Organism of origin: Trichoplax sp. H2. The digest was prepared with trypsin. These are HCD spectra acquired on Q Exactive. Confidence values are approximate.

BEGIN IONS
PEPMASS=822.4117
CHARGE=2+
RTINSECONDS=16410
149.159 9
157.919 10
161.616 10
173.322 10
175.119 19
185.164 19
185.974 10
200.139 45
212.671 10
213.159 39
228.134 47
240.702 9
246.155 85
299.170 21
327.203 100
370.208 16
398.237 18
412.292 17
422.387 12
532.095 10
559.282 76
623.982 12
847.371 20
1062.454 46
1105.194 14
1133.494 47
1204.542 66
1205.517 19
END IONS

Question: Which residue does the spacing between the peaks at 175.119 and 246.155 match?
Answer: A gap of 71.036 fits alanine (A), residue mass 71.037.

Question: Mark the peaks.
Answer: 327.203 = b3 | 246.155 = y2 | 559.282 = y5 | 1204.542 = y11 | 1133.494 = y10 | 228.134 = internal-IN | 1062.454 = y9 | 200.139 = internal-IN-CO | 213.159 = b2 | 299.170 = internal-NIA | 847.371 = y7 | 185.164 = a2 | 175.119 = y1 | 370.208 = internal-NIAA

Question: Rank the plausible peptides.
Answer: VINIAASQC(+57.02)QPTDAR, firm

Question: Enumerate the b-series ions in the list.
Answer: b2 and b3.

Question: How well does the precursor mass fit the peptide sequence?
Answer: Theory gives m/z 822.4121; the error is then -0.5 ppm.

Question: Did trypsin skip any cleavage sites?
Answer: Zero.

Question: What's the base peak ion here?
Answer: The signal at m/z 327.203 is annotated b3: the first 3 residues (VIN), charge 1+.